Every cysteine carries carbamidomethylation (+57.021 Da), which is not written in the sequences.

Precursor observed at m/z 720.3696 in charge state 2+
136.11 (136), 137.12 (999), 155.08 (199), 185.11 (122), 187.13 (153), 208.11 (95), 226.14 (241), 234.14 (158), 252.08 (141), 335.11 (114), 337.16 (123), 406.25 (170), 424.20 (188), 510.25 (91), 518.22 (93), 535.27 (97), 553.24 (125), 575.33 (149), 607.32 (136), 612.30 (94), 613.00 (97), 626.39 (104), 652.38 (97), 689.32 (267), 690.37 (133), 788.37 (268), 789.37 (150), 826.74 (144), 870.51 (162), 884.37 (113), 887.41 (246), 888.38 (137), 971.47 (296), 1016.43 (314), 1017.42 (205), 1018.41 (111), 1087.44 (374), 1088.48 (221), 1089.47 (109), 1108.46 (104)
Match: TDK(+8)AEVVNGYEAK(+8)
Est. probability: 99%
Formula: C49[13C]12H98N12[15N]4O23
Monoisotopic mass: 1438.7275 Da
Error: -2.0 ppm
Explained intensity: 72%
Bond coverage: 10 of 12
Species: Homo sapiens
Precursor neutral mass: 1438.725 Da
Residues whose order the peaks leave open: T1-D2, Y10-E11
Fragment assignments: 136.11: immonium Y, 137.12: y1-H2O, 155.08: y1, 208.11: y2-H2O, 226.14: y2, 335.11: b3-H2O, 337.16: y3-H2O, 406.25: b4-H2O, 424.20: b4, 518.22: y4, 535.27: b5-H2O, 553.24: b5, 575.33: y5, 612.30: y11^2, 652.38: b6, 689.32: y6, 690.37: y6 13C, 788.37: y7, 789.37: y7 13C, 887.41: y8, 888.38: y8 13C, 1016.43: y9, 1017.42: y9 13C, 1087.44: y10, 1088.48: y10 13C

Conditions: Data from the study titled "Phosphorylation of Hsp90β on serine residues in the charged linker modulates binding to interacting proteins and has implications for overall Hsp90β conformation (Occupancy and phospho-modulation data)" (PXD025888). The sample material stems from Homo sapiens. The data come from Orbitrap Fusion. Fragments were measured at unit resolution, so match them within 0.5 m/z.